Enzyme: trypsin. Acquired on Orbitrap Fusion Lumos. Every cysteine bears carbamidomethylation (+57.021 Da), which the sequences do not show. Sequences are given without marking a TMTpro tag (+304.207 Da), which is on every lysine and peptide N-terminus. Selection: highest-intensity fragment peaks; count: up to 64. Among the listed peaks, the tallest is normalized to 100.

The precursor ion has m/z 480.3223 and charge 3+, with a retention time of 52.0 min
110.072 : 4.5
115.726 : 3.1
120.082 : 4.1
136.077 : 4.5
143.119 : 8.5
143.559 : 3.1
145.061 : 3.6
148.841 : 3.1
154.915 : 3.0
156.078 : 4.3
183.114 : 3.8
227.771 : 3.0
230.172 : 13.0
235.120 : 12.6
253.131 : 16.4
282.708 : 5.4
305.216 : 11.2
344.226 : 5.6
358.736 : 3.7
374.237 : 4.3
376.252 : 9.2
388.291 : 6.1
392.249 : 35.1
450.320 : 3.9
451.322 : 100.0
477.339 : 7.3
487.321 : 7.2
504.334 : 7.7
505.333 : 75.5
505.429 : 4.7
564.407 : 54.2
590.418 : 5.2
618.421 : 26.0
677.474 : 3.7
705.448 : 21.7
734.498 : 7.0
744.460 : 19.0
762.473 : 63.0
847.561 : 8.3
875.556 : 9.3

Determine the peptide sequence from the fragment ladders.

The precursor has m/z 480.3223 and charge 3+, which gives a neutral mass of 1437.945 Da.

b fragments, read from the N-terminus, starting with one proton (1.007):
b1 392.249: +391.242 = S with the terminal +304.21
b2 505.333: +113.084 = L/I
b3 618.421: +113.088 = L/I
b4 705.448: +87.027 = S
b5 762.473: +57.025 = G
b6 875.556: +113.083 = L/I
Delta mass, final b ion to full peptide (MH+ minus water): 545.39 = a gap (could be K(+304.21) + L/I, in either order)

The steps fix SLLSGL<545.39>, where a mass stands for residues that they leave open. L = Leu or Ile.

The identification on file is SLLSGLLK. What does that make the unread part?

LK(tmtpro) weighs 545.386, for the gap of 545.39.
The peptide's calculated mass is 1437.942 Da.

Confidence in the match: 0.98
Peak identities:
145.061  internal SG
282.708  y2++
305.216  intact tag
392.249  b1
451.322  y1
477.339  a2
487.321  b2-H2O
505.333  b2
564.407  y2
590.418  a3
618.421  b3
705.448  b4
744.460  b5-H2O
762.473  b5
847.561  a6
875.556  b6